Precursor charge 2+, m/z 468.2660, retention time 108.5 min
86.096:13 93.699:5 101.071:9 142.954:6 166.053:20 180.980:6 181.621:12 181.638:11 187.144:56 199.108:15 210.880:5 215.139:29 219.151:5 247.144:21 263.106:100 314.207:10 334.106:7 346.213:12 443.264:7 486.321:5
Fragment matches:
  166.053 y1
  263.106 y2
  215.139 b2
  314.207 b3
  199.108 y2-CH4SO
  443.264 b4-H2O
  187.144 a2
  219.151 internal-VF-CO
  247.144 internal-VF
  346.213 internal-VFV
  86.096 imm. L/I
Best hit: TLVFVLPM(ox)
Posterior probability: 99%
Precursor error: -2.5 ppm; Bond coverage: 4 of 7; Neutral mass: 934.517 Da

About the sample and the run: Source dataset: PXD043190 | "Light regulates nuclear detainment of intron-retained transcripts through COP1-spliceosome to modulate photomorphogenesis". Taxon: Arabidopsis thaliana. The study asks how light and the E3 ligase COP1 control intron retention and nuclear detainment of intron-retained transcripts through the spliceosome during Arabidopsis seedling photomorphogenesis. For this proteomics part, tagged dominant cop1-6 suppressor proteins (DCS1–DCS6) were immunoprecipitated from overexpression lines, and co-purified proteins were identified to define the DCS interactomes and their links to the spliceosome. Sample details: genotype: DCS2 overexpression (YFP tag); treatment: immunoprecipitation bait DCS2 (YFP tag). The protease here was trypsin. Acquisition details: instrument Orbitrap Fusion, fragmentation HCD.